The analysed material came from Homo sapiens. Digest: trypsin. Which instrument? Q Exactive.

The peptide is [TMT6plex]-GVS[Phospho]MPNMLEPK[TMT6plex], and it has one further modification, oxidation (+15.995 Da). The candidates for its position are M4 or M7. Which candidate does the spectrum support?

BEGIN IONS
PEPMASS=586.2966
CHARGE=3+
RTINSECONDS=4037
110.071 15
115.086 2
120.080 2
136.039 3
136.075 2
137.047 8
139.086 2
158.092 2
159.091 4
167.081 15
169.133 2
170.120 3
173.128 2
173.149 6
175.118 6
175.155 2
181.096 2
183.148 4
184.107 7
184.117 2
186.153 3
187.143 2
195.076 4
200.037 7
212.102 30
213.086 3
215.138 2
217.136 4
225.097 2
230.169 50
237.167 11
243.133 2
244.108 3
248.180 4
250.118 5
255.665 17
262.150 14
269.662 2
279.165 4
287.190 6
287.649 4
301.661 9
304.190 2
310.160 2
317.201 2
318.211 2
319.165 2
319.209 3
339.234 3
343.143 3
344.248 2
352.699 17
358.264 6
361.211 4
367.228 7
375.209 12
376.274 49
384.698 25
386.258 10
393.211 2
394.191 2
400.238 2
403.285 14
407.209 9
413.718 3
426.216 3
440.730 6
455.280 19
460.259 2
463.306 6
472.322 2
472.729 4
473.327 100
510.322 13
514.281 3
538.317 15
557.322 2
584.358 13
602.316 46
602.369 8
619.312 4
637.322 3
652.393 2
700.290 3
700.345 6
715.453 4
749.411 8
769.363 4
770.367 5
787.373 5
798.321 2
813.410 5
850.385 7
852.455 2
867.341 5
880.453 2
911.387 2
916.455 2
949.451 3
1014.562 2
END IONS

The ion evidence from b4 at 700.290 and b6 at 911.387 matches a modified M4 and not a modification on M7. The site is M4, that is, [TMT6plex]-GVS[Phospho]M[Oxidation]PNMLEPK[TMT6plex].

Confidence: 0.99
Peaks accounted for:
- 473.327: y2
- 230.169: cleaved tag
- 376.274: y1
- 602.316: b4-H3PO4
- 455.280: b3-H3PO4
- 584.358: y3-H2O
- 237.167: y2^2+
- 386.258: b2
- 602.369: y3
- 358.264: a2
- 287.190: b1
- 813.410: b6-H3PO4
- 715.453: y4
- 637.322: y9-H3PO4^2+
- 343.143: int. PNM
- 700.290: b4
- 911.387: b6